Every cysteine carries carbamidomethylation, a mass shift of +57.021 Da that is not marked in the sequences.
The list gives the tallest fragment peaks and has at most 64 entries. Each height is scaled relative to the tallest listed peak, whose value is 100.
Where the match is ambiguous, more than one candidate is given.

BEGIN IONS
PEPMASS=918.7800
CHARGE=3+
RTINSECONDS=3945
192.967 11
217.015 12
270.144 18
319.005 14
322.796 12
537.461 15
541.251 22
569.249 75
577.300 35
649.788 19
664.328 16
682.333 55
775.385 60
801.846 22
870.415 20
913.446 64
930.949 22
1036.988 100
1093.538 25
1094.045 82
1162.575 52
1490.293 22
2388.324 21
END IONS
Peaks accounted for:
| m/z | ion |
|---|---|
| 775.39 | y(6) |
| 577.30 | y(9)²⁺ |
| 1036.99 | y(18)²⁺ |
| 1093.54 | y(19)²⁺ |
| 569.25 | b(5) |
| 682.33 | b(6) |
| 664.33 | b(6)-H2O |
| 541.25 | a(5) |
Call: SLCAHLAAANTFTQDHLQKEENQK (0.60)

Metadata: The sample comes from Caenorhabditis elegans. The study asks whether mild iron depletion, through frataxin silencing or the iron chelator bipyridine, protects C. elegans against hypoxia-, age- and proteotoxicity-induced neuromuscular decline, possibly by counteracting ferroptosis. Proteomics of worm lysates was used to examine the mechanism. Sample conditions: material: whole worms; extract: tryptic digest of worm lysate. Proteolysis: trypsin. MS/MS acquired on Q Exactive.